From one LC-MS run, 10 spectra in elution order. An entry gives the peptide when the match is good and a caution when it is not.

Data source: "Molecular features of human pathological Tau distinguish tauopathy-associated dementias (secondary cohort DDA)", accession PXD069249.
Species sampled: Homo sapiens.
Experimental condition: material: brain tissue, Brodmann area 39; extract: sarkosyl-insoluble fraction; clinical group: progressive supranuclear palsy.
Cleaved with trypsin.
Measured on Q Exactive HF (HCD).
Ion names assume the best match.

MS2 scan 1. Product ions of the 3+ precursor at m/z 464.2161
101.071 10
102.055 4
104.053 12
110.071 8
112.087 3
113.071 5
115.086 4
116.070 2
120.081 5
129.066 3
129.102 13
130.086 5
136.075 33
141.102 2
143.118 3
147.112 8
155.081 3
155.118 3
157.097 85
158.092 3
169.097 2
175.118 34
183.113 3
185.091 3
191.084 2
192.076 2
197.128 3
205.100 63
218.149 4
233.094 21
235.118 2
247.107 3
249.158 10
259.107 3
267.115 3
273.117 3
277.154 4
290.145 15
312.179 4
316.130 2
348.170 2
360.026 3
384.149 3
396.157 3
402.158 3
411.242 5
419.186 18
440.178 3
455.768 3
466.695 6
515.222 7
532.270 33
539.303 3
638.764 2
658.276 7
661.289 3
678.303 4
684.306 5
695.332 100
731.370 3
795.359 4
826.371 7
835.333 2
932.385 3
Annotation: -
Leading candidate: no confident match
Precursor neutral mass: 1389.626 Da

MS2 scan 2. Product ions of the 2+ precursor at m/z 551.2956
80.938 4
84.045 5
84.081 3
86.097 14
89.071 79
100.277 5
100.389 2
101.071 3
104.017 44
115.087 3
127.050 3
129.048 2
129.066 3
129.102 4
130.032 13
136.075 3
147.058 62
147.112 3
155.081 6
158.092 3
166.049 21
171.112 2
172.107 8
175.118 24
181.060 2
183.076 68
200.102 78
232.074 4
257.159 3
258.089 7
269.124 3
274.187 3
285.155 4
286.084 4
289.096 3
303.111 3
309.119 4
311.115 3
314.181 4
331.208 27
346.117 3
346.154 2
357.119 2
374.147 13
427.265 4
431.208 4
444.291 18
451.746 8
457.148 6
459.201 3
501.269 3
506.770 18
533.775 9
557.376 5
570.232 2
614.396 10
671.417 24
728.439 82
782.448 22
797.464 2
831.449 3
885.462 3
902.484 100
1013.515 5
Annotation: 84.05 is immonium Q-17, 86.10 is immonium L/I, 101.07 is immonium Q, 158.09 is y1-17, 171.11 is int GL, 172.11 is a2, 175.12 is y1, 183.08 is b2-17, 200.10 is b2, 232.07 is int C[+71.0371]G, 257.16 is y2-17, 274.19 is y2, 285.16 is int GGGL, 289.10 is int C[+71.0371]GG, 303.11 is int QC[+71.0371], 314.18 is y3-17, 331.21 is y3, 346.12 is int C[+71.0371]GGG, 346.15 is a3, 357.12 is b3-17, 374.15 is b3, 427.27 is y4-17, 444.29 is y4, 451.75 is y9^2, 557.38 is y5, 614.40 is y6, 671.42 is y7, 728.44 is y8, 885.46 is y9-17, 902.48 is y9, 1013.52 is y10-17
Leading candidate: AQC[+71.0371]GGGLLGVR - strong, 90%
Mods: propionamide on C3
Precursor error: +0.5 ppm
Precursor neutral mass: 1100.577 Da

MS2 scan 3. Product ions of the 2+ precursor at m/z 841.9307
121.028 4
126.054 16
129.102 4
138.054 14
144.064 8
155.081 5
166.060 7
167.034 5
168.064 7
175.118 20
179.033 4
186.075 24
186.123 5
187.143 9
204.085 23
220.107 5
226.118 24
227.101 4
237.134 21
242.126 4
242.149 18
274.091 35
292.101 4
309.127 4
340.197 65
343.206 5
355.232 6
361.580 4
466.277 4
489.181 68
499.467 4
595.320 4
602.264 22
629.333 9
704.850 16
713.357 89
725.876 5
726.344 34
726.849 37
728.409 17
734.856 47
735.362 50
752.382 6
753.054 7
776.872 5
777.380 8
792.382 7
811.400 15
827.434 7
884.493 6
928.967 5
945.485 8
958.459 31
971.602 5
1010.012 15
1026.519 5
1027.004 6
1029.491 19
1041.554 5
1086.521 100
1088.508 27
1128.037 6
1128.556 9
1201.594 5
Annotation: 175.12 is y1, 187.14 is a2, 466.28 is y3, 595.32 is y4, 811.40 is y6, 958.46 is y7, 1029.49 is y8, 1086.52 is y9
Leading candidate: ITPGARGAFSEEYKR selected as M+1 - strong, 90%
Mods: none
Precursor neutral mass: 1681.847 Da (M+1 peak)

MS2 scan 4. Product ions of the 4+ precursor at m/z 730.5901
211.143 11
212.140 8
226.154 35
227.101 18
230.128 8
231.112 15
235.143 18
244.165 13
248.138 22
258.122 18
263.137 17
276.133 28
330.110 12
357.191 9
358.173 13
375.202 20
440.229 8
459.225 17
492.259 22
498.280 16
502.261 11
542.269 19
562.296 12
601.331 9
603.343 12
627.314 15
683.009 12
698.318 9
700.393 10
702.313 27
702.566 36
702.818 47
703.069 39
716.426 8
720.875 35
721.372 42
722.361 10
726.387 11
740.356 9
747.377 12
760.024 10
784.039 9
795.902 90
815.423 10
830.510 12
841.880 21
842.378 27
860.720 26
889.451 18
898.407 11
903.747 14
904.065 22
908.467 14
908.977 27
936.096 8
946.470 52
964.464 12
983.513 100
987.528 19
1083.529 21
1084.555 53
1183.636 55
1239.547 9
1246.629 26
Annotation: 211.14 is b2, 498.28 is y4, 542.27 is y9^2, 627.31 is y5, 702.31 is y25^4, 702.57 is y25^4 isotope, 702.82 is y25^4 2nd isotope, 703.07 is y25^4 3rd isotope, 726.39 is y6, 747.38 is y13^2, 795.90 is y14^2, 860.72 is y23^3, 889.45 is y7, 903.75 is y24^3, 908.47 is y16^2, 936.10 is y25^3, 946.47 is y8, 1083.53 is y9
Leading candidate: LPEC[+71.0371]EADDGCPKPPEIAHGYVEHSVR - very weak, 35%
Precursor neutral mass: 2918.331 Da

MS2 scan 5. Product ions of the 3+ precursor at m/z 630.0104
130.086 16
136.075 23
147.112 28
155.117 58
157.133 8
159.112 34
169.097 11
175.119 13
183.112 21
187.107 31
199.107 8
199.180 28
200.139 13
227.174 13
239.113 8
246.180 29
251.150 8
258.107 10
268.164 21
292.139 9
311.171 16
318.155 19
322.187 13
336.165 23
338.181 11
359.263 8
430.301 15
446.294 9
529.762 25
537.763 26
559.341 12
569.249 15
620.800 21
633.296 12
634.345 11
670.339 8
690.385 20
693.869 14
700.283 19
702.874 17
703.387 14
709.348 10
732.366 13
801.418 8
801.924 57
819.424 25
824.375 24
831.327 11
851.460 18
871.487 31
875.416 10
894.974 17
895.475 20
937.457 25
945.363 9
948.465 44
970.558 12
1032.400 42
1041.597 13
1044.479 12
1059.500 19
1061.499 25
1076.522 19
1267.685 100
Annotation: 130.09 is y1-17, 147.11 is y1, 159.11 is a2, 169.10 is b2-18, 187.11 is b2, 246.18 is y2, 268.16 is b3-18, 311.17 is b6^2, 318.16 is int PTH-18, 336.17 is int PTH, 446.29 is y4, 633.30 is int PTHPEA, 634.35 is y13^2, 693.87 is y14-18^2, 702.87 is y14^2, 801.92 is y16^2, 851.46 is y17^2, 871.49 is y9, 894.97 is y18^2, 895.48 is y18^2 isotope, 970.56 is y10, 1041.60 is y11, 1267.69 is y13
Leading candidate: VSVPTHPEAVGD[-18.0106]ASLTVVK - weak, 60% or VSVPTHPEAVGDAS[-18.0106]LTVVK - very weak, 25%
Precursor neutral mass: 1887.009 Da

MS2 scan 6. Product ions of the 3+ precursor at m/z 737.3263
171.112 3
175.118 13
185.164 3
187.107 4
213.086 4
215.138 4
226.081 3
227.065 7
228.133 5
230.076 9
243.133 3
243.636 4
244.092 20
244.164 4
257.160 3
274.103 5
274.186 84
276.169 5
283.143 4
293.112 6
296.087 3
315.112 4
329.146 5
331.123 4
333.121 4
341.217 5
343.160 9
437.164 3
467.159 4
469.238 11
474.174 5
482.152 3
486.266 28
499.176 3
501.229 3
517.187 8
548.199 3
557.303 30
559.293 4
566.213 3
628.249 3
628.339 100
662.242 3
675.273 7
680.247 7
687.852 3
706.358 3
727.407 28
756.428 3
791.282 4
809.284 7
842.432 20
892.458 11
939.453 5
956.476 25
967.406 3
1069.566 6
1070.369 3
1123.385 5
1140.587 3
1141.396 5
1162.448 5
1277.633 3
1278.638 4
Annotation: 171.11 is int VA, 175.12 is y1, 213.09 is int PD, 226.08 is b2-18, 227.07 is b2-17, 228.13 is int LN, 230.08 is int ND, 243.64 is y4^2, 244.09 is b2, 257.16 is y2-17, 274.10 is int SGE, 274.19 is y2, 293.11 is int EY, 315.11 is int C[+71.0371]SA-18, 329.15 is int NDV, 331.12 is b3, 333.12 is int C[+71.0371]SA, 343.16 is int LND, 437.16 is int SGEY, 467.16 is int YEC[+71.0371], 469.24 is y4-17, 486.27 is y4, 499.18 is b5-18, 517.19 is b5, 557.30 is y5, 628.34 is y6, 662.24 is b6-18, 680.25 is b6, 727.41 is y7, 791.28 is b7-18, 809.28 is b7, 842.43 is y8, 939.45 is y9-17, 956.48 is y9, 1069.57 is y10, 1070.37 is b9, 1123.39 is b10-18, 1140.59 is y11, 1141.40 is b10
Leading candidate: DQSGEYEC[+71.0371]SALNDVAAPDVR - moderate, 75%
Precursor neutral mass: 2208.957 Da

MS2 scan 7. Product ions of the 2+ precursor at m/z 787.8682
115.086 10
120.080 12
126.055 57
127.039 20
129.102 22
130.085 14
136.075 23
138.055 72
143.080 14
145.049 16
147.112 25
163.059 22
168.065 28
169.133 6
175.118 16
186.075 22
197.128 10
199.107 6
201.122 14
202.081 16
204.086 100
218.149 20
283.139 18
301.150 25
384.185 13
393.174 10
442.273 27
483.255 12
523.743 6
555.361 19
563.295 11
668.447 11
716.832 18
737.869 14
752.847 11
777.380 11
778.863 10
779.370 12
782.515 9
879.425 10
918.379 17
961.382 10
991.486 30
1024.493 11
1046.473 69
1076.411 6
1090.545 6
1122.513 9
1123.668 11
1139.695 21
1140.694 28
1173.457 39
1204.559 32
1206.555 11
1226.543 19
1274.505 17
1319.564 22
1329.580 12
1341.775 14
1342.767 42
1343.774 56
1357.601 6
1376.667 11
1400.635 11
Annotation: 115.09 is a2, 129.10 is y1-18, 130.09 is y1-17, 136.08 is immonium Y, 143.08 is b2, 147.11 is y1, 201.12 is y2-17, 218.15 is y2, 393.17 is b4, 716.83 is y14^2, 778.86 is precursor-18^2, 779.37 is precursor-18^2 isotope, 1024.49 is y10, 1226.54 is b13, 1319.56 is y13, 1357.60 is b14
Leading candidate: AALDGTPGMIGYGMAK and a sodium ion in place of a proton (+21.982 Da), position not fixed by the fragments - weak, 40%
Precursor neutral mass: 1573.722 Da

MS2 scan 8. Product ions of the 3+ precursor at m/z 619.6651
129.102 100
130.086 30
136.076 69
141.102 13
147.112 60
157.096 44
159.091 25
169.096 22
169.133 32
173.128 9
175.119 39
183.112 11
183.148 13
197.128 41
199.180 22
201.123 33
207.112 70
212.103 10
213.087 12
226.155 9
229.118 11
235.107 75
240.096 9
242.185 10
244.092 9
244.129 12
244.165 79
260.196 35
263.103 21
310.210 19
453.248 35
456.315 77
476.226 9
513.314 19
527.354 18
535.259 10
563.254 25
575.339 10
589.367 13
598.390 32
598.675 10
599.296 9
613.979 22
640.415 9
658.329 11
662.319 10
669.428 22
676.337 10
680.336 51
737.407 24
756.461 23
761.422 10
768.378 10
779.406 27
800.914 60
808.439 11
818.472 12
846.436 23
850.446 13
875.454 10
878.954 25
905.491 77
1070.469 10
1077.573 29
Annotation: 129.10 is a2, 130.09 is y1-17, 147.11 is y1, 157.10 is b2, 242.19 is y2-18, 244.09 is int GAD, 260.20 is y2, 310.21 is int PVI, 456.32 is y4, 527.35 is y5, 598.39 is y6, 662.32 is b7-18, 669.43 is y7, 680.34 is b7, 756.46 is y8, 779.41 is b8, 846.44 is b18-18^2, 850.45 is y17^2, 878.95 is y18^2, 1077.57 is y11
Leading candidate: VGADLSHVFCASAAAPVIK selected as M+1 - very strong, 99%
Mods: none
Precursor neutral mass: 1855.973 Da (M+1 peak)

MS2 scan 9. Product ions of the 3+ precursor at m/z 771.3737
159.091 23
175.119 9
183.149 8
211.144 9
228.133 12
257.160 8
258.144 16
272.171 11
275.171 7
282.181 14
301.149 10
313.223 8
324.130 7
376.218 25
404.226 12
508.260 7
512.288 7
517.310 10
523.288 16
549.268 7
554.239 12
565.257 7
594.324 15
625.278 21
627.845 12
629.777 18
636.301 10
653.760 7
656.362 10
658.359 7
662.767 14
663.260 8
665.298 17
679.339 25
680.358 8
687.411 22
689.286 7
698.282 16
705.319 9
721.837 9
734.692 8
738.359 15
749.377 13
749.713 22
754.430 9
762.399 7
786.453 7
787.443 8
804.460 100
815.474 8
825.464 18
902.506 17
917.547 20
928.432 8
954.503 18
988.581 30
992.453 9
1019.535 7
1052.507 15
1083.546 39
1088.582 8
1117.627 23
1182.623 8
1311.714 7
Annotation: 183.15 is int LP-28, 211.14 is int LP, 257.16 is y2-18, 258.14 is y2-17, 275.17 is y2, 282.18 is int ALP, 301.15 is b3, 324.13 is int GHE, 376.22 is y3, 523.29 is y4, 549.27 is b5, 594.32 is y5, 627.85 is y11^2, 636.30 is b6, 653.76 is b12-18^2, 656.36 is y12^2, 658.36 is int PLAFTQ, 662.77 is b12^2, 689.29 is b13-18^2, 698.28 is b13^2, 762.40 is y14-18^2, 786.45 is y7-18, 787.44 is y7-17, 804.46 is y7, 917.55 is y8, 988.58 is y9, 1117.63 is y10, 1311.71 is y12
Leading candidate: KGDTFSC[+31.9898]MVGHEALPLAFTQK - moderate, 75% or KGDTFSCM[+31.9898]VGHEALPLAFTQK - very weak, 15%
Precursor neutral mass: 2311.099 Da

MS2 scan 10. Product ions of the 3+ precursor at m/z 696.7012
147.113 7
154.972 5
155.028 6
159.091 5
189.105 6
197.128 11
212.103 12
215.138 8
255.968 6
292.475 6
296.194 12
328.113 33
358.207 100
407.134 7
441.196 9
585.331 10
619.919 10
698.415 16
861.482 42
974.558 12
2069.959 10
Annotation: 147.11 is y1, 197.13 is b2-18, 212.10 is int PN, 215.14 is b2, 296.19 is b3-18, 328.11 is int PDD, 358.21 is y3, 441.20 is int PDDI, 585.33 is y5, 698.42 is y6, 861.48 is y7, 974.56 is y8
Leading candidate: LTVPDDIAANCIYLNIPNK selected as M+1 - strong, 90%
Mods: none
Precursor neutral mass: 2087.082 Da (M+1 peak)